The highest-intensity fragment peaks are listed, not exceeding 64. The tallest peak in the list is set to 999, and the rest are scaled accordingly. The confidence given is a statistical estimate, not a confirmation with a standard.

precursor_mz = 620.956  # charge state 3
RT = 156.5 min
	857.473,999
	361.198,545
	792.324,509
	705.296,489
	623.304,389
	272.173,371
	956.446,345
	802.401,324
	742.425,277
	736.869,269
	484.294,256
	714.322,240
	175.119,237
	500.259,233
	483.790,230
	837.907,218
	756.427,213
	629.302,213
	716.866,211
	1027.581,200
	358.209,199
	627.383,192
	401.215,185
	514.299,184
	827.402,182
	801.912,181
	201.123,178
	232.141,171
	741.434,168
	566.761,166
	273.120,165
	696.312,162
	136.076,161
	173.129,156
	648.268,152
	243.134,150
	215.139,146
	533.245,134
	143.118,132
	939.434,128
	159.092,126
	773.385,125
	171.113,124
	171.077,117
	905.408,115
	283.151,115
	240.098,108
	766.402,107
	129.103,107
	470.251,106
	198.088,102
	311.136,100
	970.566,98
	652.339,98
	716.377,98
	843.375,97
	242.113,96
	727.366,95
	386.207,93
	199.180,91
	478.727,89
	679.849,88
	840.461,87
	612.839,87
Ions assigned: 159.092 [W immonium] | 175.119 [y1] | 361.198 [y2] | 478.727 [b8++] | 533.245 [y4] | 648.268 [y5] | 696.312 [b6-H2O] | 705.296 [y6] | 714.322 [b6] | 792.324 [y7] | 827.402 [b7] | 905.408 [y8] | 956.446 [b8]
Putative peptide: QFHDSVLELSGN(deam)GDWR
Match confidence: very strong
PTMs: deamidation on N12
Calculated mass: 1859.8438 Da
Explained intensity: 27%
Precursor neutral mass: 1859.846 Da

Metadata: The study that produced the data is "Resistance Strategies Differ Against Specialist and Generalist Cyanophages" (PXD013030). The digest was prepared with trypsin. The fragmentation method was HCD, and the measurements were made on Q Exactive.